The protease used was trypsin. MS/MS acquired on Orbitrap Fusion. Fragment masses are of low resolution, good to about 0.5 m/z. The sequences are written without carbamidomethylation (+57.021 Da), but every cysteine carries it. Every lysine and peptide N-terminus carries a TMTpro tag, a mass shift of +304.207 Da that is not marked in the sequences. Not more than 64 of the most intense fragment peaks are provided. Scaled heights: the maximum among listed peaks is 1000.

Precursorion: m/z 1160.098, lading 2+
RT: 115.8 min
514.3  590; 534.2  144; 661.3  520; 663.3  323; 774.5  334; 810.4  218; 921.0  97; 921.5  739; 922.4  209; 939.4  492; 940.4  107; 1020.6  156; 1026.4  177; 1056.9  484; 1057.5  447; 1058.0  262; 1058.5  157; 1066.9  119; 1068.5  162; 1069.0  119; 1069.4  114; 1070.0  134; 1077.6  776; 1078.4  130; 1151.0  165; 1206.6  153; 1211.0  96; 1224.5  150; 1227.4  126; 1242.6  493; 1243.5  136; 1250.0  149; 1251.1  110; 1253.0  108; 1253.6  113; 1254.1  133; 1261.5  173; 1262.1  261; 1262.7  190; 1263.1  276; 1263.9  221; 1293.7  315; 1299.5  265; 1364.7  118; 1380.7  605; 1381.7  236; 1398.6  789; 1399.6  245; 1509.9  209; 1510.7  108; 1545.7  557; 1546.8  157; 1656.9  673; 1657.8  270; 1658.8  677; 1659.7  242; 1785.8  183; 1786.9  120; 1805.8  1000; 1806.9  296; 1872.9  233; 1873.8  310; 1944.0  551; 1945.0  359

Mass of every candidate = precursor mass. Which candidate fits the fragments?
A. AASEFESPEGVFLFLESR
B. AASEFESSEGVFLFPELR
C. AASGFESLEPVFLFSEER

It's B: AASEFESSEGVFLFPELR. Match counts for b and y ions: 13 for A, 25 for B and 7 for C.

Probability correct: 99%
Ion assignments:
1805.8: b(14)
1398.6: b(11)
1077.6: y(9)
921.5: y(7)
1658.8: b(13)
1656.9: y(14)
1380.7: y(12)
514.3: y(4)
1545.7: b(12)
1944.0: y(17)
661.3: y(5)
1242.6: b(9)
939.4: b(6)
1945.0: y(17) isotope
774.5: y(6)
663.3: b(4)
1293.7: y(11)
1873.8: y(16) isotope
1806.9: b(14) isotope
1657.8: y(14) isotope
1299.5: b(10)
1399.6: b(11) isotope
1659.7: b(13) isotope
1381.7: y(12) isotope
1872.9: y(16)
810.4: b(5)
922.4: y(7) isotope
1509.9: y(13)
1785.8: y(15)
1026.4: b(7)
1151.0: parent-H2O++
1546.8: b(12) isotope
1020.6: y(8)
1206.6: y(10)
1224.5: b(9)-H2O
534.2: b(3)
1243.5: b(9) isotope
1078.4: y(9) isotope
1786.9: y(15) isotope
1510.7: y(13) isotope
940.4: b(6) isotope